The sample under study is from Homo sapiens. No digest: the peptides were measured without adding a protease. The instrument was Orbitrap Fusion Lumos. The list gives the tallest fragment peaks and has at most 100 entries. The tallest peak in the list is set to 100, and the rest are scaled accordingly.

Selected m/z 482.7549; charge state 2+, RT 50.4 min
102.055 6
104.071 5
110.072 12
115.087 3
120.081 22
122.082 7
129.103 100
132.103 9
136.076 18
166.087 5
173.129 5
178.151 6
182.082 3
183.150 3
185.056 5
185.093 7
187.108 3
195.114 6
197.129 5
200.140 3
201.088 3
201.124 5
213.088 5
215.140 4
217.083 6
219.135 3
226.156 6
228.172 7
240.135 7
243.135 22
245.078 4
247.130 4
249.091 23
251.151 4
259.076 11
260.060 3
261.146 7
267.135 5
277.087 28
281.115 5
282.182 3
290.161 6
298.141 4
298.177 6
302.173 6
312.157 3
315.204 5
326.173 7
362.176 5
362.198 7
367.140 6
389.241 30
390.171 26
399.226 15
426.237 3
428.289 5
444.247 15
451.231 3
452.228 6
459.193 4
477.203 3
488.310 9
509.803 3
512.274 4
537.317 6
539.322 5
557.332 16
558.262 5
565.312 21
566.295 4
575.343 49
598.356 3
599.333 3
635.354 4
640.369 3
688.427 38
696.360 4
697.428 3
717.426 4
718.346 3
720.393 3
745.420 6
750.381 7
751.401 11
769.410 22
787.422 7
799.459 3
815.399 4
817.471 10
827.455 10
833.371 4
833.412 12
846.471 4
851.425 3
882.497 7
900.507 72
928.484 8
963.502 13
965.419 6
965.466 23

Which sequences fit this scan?
M(+15.99)EISVKEL
Conf.: 0.99
Other candidates: n/a

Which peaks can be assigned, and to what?
102.055 E immonium, 132.103 y1, 213.088 b2-CH4SO, 243.135 y2-H2O, 249.091 a2, 259.076 b2-H2O, 261.146 y2, 277.087 b2, 315.204 internal SVK, 326.173 b3-CH4SO, 362.176 a3, 389.241 y3, 390.171 b3, 428.289 internal ISVK, 444.247 internal SVKE, 459.193 b4-H2O, 477.203 b4, 488.310 y4, 512.274 b5-CH4SO, 557.332 y5-H2O, 558.262 b5-H2O, 575.343 y5, 640.369 b6-CH4SO, 688.427 y6, 769.410 b7-CH4SO, 799.459 y7-H2O, 815.399 b7-H2O, 817.471 y7, 833.412 b7

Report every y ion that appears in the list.
y1, y2, y3, y4, y5, y6 and y7.

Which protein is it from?
Calpain-1 catalytic subunit (CAPN1, P07384), residues 559 to 566.

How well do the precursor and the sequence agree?
theoretical_mz=482.7546; error=+0.6 ppm.